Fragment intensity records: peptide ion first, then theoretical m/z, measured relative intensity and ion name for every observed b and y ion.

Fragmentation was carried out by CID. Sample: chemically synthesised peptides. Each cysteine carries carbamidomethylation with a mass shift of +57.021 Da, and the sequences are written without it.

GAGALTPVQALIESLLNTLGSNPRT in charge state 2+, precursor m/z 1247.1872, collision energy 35
370.208 3% "b5"
373.219 11% "y3"
471.256 13% "b6"
487.262 11% "y4"
568.309 3% "b7"
574.294 17% "y5"
631.316 40% "y6"
667.377 7% "b8"
701.370 8% "y13(2+)"
744.400 42% "y7"
795.436 16% "b9"
814.454 14% "y15(2+)"
845.448 48% "y8"
866.473 13% "b10"
959.490 51% "y9"
963.536 15% "y18(2+)"
979.557 12% "b11"
1012.063 24% "y19(2+)"
1062.587 15% "y20(2+)"
1072.575 49% "y10"
1092.641 27% "b12"
1154.647 69% "y22(2+)"
1183.158 100% "y23(2+)"
1185.659 66% "y11"
1187.658 19% "b24(2+)"
1272.691 27% "y12"
1308.716 4% "b14"
1401.733 40% "y13"
1421.800 12% "b15"
1514.817 11% "y14"
1534.884 10% "b16"
1627.901 14% "y15"
1648.927 16% "b17"
1698.938 12% "y16"
1826.997 7% "y17"
1920.080 4% "b20"

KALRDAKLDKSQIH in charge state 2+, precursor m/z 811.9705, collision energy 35
269.161 2% "y2"
313.223 1% "b3"
397.219 1% "y3"
448.787 1% "b8(2+)"
469.325 2% "b4"
484.251 4% "y4"
506.301 1% "b9(2+)"
570.348 2% "b10(2+)"
577.812 1% "y10(2+)"
584.352 9% "b5"
612.346 20% "y5"
655.389 2% "b6"
677.894 8% "b12(2+)"
712.404 2% "y12(2+)"
727.373 4% "y6"
734.436 100% "b13(2+)"
747.923 4% "y13(2+)"
783.484 6% "b7"
840.457 2% "y7"
896.568 4% "b8"
968.552 1% "y8"
1011.595 35% "b9"
1039.589 7% "y9"
1139.690 8% "b10"
1154.616 2% "y10"
1226.722 2% "b11"
1310.718 1% "y11"
1354.780 3% "b12"
1423.802 1% "y12"
1467.864 7% "b13"

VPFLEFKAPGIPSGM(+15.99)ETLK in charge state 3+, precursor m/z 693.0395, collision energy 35
197.128 1% "b2"
260.197 1% "y2"
319.165 1% "y5(2+)"
344.197 2% "b3"
347.676 1% "y6(2+)"
361.245 2% "y3"
391.192 1% "y7(2+)"
431.247 1% "b7(2+)"
439.718 100% "y8(2+)"
457.281 5% "b4"
490.287 1% "y4"
496.260 2% "y9(2+)"
515.292 3% "b9(2+)"
543.803 5% "b10(2+)"
573.297 11% "y11(2+)"
586.324 36% "b5"
600.345 62% "b11(2+)"
608.816 4% "y12(2+)"
637.323 7% "y5"
672.863 6% "y13(2+)"
694.344 1% "y6"
733.392 6% "b6"
746.397 12% "y14(2+)"
781.376 10% "y7"
794.416 2% "b15(2+)"
810.919 12% "y15(2+)"
858.937 10% "b16(2+)"
861.487 3% "b7"
867.461 18% "y16(2+)"
878.429 74% "y8"
909.461 5% "b17(2+)"
932.524 6% "b8"
940.995 26% "y17(2+)"
966.003 4% "b18(2+)"
989.521 5% "y18(2+)"
991.513 1% "y9"
1029.577 1% "b9"
1048.534 1% "y10"
1086.598 2% "b10"
1145.587 3% "y11"
1199.682 30% "b11"
1216.624 1% "y12"

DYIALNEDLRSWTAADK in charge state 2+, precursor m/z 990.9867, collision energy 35
279.098 4% "b2"
333.177 15% "y3"
392.182 30% "b3"
404.214 19% "y4"
463.219 30% "b4"
505.262 27% "y5"
524.283 5% "y9(2+)"
576.303 13% "b5"
581.796 1% "y10(2+)"
602.304 3% "b10(2+)"
646.318 4% "y11(2+)"
690.346 5% "b6"
691.341 13% "y6"
703.339 17% "y12(2+)"
759.881 15% "y13(2+)"
778.373 30% "y7"
789.383 7% "b13(2+)"
795.400 67% "y14(2+)"
819.388 15% "b7"
824.902 3% "b14(2+)"
851.942 46% "y15(2+)"
860.420 9% "b15(2+)"
934.415 67% "b8"
934.474 67% "y8"
1047.499 100% "b9"
1047.558 100% "y9"
1162.585 33% "y10"
1203.600 41% "b10"
1290.632 17% "b11"
1291.628 36% "y11"
1405.671 51% "y12"
1476.712 37% "b12"
1518.755 24% "y13"
1577.759 22% "b13"
1589.792 22% "y14"
1648.797 23% "b14"
1702.876 4% "y15"
1719.834 26% "b15"
1834.861 32% "b16"
1865.939 1% "y16"

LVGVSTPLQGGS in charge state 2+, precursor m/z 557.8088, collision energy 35
163.071 2% "y2"
213.160 21% "b2"
220.093 16% "y3"
270.181 17% "b3"
348.151 62% "y4"
369.250 71% "b4"
456.282 71% "b5"
461.235 30% "y5"
557.329 1% "b6"
654.382 11% "b7"
659.336 58% "y7"
746.368 72% "y8"
767.466 48% "b8"
845.436 7% "y9"
895.525 100% "b9"
902.458 30% "y10"
952.546 21% "b10"
1001.526 4% "y11"
1009.568 21% "b11"

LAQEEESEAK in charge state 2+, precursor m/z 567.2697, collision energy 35
185.128 8% "b2"
218.150 9% "y2"
313.187 9% "b3"
347.193 5% "y3"
411.180 1% "y7(2+)"
434.225 21% "y4"
442.230 10% "b4"
475.209 100% "y8(2+)"
510.728 14% "y9(2+)"
563.267 1% "y5"
571.272 1% "b5"
692.310 30% "y6"
700.315 6% "b6"
787.347 3% "b7"
821.352 55% "y7"
916.389 6% "b8"
949.411 33% "y8"
987.427 6% "b9"
1020.448 9% "y9"

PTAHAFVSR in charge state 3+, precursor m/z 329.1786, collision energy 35
175.119 49% "y1"
181.113 5% "y3(2+)"
199.108 6% "b2"
204.106 35% "b4(2+)"
239.624 34% "b5(2+)"
254.648 11% "y4(2+)"
262.151 30% "y2"
270.145 2% "b3"
290.166 18% "y5(2+)"
313.158 25% "b6(2+)"
358.696 37% "y6(2+)"
361.219 100% "y3"
394.214 100% "y7(2+)"
406.208 3% "b8(2+)"
407.204 60% "b4"
444.738 87% "y8(2+)"
478.241 18% "b5"
508.288 53% "y4"
579.325 20% "y5"
625.309 2% "b6"
716.384 1% "y6"
724.378 1% "b7"
811.410 1% "b8"

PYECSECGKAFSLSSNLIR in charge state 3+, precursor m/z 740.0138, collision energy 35
258.169 1% "y4(2+)"
261.123 9% "b2"
288.203 4% "y2"
345.201 1% "y6(2+)"
390.166 13% "b3"
401.287 4% "y3"
515.330 10% "y4"
518.793 5% "y9(2+)"
550.197 9% "b4"
554.311 7% "y10(2+)"
556.213 3% "b9(2+)"
591.731 25% "b10(2+)"
602.362 22% "y5"
618.359 4% "y11(2+)"
637.229 4% "b5"
646.870 10% "y12(2+)"
665.266 7% "b11(2+)"
689.394 65% "y6"
726.885 10% "y13(2+)"
765.324 10% "b13(2+)"
766.271 9% "b6"
791.406 7% "y14(2+)"
802.478 28% "y7"
808.840 7% "b14(2+)"
834.922 15% "y15(2+)"
852.356 16% "b15(2+)"
889.510 44% "y8"
909.377 8% "b16(2+)"
914.938 58% "y16(2+)"
926.302 11% "b7"
979.459 100% "y17(2+)"
983.323 6% "b8"
1036.579 22% "y9"
1060.991 16% "y18(2+)"
1107.616 12% "y10"
1111.418 8% "b9"
1182.455 14% "b10"
1235.711 5% "y11"
1292.732 1% "y12"
1329.524 2% "b11"
1416.556 1% "b12"
1452.763 1% "y13"
1529.640 1% "b13"
1616.672 1% "b14"
1668.837 1% "y15"